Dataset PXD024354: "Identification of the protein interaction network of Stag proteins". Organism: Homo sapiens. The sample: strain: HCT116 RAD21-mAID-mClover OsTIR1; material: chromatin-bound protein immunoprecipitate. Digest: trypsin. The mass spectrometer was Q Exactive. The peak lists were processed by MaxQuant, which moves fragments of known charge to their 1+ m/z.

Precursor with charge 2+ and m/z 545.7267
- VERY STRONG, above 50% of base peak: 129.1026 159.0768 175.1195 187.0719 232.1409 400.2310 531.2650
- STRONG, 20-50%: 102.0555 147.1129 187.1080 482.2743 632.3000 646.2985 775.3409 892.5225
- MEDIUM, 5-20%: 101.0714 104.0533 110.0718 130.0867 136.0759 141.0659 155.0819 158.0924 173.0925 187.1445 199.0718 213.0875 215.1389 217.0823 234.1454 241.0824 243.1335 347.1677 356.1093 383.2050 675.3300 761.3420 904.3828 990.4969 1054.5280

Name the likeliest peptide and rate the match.
DAEEDMPQR
Confidence: firm, 99%

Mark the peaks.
[(159.08, "a2"), (175.12, "y1"), (400.23, "y3"), (187.07, "b2"), (102.06, "immonium E"), (775.34, "y6"), (646.30, "y5"), (904.38, "y7"), (383.21, "y3-NH3"), (158.09, "y1-NH3"), (104.05, "immonium M"), (101.07, "immonium Q")]

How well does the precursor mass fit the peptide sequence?
Calculation gives m/z 545.7271, hence an error of -0.8 ppm.

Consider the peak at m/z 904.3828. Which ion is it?
The peak at m/z 904.3828 is assigned to y7, which represents the last 7 residues (EEDMPQR), charge 1+.

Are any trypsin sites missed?
Missed cleavages: none.

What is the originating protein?
Mediator of DNA damage checkpoint protein 1 (MDC1, Q14676), residues 430 to 438.